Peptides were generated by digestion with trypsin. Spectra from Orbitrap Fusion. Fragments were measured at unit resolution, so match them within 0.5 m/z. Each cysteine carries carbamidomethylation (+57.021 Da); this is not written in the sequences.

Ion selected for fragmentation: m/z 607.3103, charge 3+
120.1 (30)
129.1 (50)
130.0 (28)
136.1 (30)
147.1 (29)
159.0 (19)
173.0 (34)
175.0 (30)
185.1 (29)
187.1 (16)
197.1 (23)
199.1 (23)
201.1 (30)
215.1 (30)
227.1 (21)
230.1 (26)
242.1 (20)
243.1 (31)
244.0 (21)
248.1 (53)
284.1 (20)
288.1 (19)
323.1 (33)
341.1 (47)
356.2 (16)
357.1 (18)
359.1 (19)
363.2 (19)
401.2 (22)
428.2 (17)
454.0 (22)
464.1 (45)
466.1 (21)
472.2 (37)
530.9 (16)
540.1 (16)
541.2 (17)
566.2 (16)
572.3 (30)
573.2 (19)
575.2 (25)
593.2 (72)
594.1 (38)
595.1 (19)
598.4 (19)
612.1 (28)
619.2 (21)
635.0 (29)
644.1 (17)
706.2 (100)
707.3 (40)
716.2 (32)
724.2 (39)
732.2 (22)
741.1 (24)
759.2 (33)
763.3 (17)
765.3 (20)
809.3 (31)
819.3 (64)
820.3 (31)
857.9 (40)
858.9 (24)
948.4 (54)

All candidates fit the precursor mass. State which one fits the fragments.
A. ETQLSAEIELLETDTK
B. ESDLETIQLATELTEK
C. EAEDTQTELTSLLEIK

Answer: A

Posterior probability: 0.99
What each peak is: 129.1 = y(1)-H2O, 147.1 = y(1), 248.1 = y(2), 359.1 = b(3), 363.2 = y(3), 454.0 = b(4)-H2O, 464.1 = y(4), 472.2 = b(4), 541.2 = b(5)-H2O, 575.2 = y(5)-H2O, 593.2 = y(5), 594.1 = y(5) isotope, 612.1 = b(6)-H2O, 706.2 = y(6), 707.3 = y(6) isotope, 741.1 = b(7)-H2O, 759.2 = b(7), 819.3 = y(7), 820.3 = y(7) isotope, 948.4 = y(8)